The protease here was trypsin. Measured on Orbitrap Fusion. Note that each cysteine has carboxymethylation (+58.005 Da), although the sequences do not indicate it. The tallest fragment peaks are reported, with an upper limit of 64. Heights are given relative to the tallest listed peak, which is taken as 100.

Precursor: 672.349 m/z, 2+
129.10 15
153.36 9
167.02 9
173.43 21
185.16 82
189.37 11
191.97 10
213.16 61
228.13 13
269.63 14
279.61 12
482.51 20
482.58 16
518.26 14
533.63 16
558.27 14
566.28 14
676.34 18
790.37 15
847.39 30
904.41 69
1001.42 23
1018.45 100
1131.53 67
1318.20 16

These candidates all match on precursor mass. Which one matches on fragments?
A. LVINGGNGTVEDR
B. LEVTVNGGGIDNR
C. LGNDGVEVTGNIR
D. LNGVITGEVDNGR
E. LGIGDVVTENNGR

A
b and y ions that find a matching peak: 9 for A, 0 for B, 0 for C, 2 for D and 0 for E.

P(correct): 0.99
Marked peaks: y_10+ (1018.45) | a_2+ (185.16) | y_9+ (904.41) | y_11+ (1131.53) | b_2+ (213.16) | y_8+ (847.39) | y_10-NH3+ (1001.42) | y_6+ (676.34) | y_7+ (790.37) | y_11++ (566.28) | y_4+ (518.26) | int(IN) (228.13)